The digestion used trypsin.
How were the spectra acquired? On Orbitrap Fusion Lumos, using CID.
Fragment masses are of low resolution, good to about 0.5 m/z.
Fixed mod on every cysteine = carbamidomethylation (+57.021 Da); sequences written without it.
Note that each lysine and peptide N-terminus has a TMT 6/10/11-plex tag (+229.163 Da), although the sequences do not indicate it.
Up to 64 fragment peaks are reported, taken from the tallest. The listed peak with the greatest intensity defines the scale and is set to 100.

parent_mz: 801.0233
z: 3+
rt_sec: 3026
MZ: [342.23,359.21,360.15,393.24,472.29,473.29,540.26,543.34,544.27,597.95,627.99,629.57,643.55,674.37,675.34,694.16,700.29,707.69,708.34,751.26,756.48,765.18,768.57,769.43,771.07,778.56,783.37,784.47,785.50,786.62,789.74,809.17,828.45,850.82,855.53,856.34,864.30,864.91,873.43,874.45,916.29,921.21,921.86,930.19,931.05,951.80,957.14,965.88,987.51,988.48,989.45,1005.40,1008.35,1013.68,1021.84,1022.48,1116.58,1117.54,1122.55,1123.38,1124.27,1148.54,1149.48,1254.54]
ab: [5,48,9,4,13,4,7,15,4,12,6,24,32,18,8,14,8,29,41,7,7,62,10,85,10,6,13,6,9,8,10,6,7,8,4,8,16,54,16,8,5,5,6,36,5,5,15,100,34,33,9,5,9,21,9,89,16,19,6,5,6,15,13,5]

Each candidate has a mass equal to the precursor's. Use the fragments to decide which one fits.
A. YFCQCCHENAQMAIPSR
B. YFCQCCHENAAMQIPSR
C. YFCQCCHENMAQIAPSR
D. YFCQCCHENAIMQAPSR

A fits best. The number of matched b and y ions is 22 for A, 18 for B, 18 for C and 16 for D.

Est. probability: 99%
What each peak is: y3 at 359.21; y4 at 472.29; y5 at 543.34; y6 at 674.37; y8 at 873.43; y9 at 987.51; y10 at 1116.58; y16(2+) at 1005.40; b1 at 393.24; b2 at 540.26; b3 at 700.29; b4 at 828.45; b6 at 1148.54; b7(2+) at 643.55; b9(2+) at 765.18; b11(2+) at 864.30; b12(2+) at 930.19; b13(2+) at 965.88; b14(2+) at 1021.84; y3-NH3 at 342.23; y7-NH3 at 785.50; b8(2+) or y12(2+) at 707.69; y3 13C at 360.15; y4 13C at 473.29; y5 13C at 544.27; y6 13C at 675.34; y8 13C at 874.45; b6 13C at 1149.48